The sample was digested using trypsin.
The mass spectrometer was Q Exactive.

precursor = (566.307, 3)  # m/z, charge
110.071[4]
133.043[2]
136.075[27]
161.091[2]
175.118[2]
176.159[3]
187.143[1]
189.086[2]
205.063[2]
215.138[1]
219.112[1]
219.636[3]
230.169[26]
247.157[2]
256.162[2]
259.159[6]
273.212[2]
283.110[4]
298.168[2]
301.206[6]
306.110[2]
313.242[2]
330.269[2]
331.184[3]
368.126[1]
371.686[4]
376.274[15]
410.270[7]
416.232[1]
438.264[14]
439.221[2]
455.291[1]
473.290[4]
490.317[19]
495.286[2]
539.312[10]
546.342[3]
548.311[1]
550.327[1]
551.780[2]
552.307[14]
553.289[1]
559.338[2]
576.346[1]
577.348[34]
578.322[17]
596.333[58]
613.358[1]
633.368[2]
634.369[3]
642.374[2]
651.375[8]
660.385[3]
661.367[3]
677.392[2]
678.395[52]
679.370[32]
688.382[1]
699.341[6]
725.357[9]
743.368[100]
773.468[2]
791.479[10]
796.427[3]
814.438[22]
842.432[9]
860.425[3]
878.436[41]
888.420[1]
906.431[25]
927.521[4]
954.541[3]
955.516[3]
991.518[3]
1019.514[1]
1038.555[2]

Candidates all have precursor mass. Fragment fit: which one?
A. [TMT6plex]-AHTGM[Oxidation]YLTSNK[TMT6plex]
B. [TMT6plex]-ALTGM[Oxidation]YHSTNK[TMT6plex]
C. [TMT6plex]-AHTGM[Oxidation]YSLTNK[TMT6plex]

Option A: [TMT6plex]-AHTGM[Oxidation]YLTSNK[TMT6plex].

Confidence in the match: 0.99
Labelled peaks: y1 376.27; y2 490.32; y3 577.35; y4 678.40; y5 791.48; y6 954.54; b1 301.21; b2 438.26; b2^2 219.64; b3 539.31; b4 596.33; b5 743.37; b6 906.43; b7 1019.51; y2-NH3 473.29; y3-H2O 559.34; y4-H2O 660.39; y4-NH3 661.37; y5-H2O 773.47; b4-H2O 578.32; b5-CH4SO 679.37; b5-H2O 725.36; b6-CH4SO 842.43; b6-H2O 888.42; b7-CH4SO 955.52; b8-H2O^2 551.78; a1 273.21; a2 410.27; a6 878.44; a7 991.52; int TS-CO 161.09; int LT-CO 187.14; int TS 189.09; int GM[Oxidation] 205.06; int LT 215.14; int TGM[Oxidation] 306.11; int GM[Oxidation]Y 368.13; immonium H 110.07; immonium Y 136.08; cleaved tag 230.17